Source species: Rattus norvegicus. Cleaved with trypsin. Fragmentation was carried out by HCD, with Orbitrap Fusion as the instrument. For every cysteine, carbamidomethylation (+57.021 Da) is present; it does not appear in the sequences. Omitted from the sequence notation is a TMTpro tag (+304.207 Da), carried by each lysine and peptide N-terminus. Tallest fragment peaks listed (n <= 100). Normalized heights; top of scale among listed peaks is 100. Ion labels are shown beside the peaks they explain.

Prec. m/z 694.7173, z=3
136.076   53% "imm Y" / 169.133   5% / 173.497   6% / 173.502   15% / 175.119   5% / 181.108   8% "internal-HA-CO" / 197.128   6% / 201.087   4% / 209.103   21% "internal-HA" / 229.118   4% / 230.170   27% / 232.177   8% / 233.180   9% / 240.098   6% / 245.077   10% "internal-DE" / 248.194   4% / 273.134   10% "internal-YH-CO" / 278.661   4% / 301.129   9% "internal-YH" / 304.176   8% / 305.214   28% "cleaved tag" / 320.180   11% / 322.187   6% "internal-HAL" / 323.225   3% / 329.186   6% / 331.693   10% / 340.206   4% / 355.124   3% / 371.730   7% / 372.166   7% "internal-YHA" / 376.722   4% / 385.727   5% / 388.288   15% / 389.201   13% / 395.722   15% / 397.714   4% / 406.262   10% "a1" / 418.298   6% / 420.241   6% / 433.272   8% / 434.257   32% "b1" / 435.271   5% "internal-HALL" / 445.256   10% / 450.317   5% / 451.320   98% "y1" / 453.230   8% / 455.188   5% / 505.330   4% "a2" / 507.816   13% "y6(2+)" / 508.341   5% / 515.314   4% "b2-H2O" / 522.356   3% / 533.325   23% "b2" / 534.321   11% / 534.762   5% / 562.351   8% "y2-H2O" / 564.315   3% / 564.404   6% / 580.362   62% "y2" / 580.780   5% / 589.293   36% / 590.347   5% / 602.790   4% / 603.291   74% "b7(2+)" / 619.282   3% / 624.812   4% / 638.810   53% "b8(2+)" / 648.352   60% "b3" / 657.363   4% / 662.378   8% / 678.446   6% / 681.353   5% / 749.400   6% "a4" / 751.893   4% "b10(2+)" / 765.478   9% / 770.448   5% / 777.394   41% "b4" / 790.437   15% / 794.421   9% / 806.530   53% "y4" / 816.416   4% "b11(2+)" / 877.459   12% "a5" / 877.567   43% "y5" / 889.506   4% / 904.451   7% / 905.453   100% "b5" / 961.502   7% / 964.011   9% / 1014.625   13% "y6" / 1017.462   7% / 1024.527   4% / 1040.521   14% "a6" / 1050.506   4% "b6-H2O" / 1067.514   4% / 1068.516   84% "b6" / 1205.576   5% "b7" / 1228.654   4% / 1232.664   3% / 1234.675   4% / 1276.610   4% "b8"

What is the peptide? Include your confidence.
1) EVDEQYHALLEK (prob. 99%)

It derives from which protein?
Similar to paraneoplastic antigen (Predicted) (Cdr2l, A6HKM0), residues 356 to 367.

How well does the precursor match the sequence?
Since the calculated m/z is 694.7169, the error works out to +0.5 ppm.

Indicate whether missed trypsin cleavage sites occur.
None.

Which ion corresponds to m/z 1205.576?
m/z 1205.576 is labelled b7, which refers to the first 7 residues (EVDEQYH), charge 1+.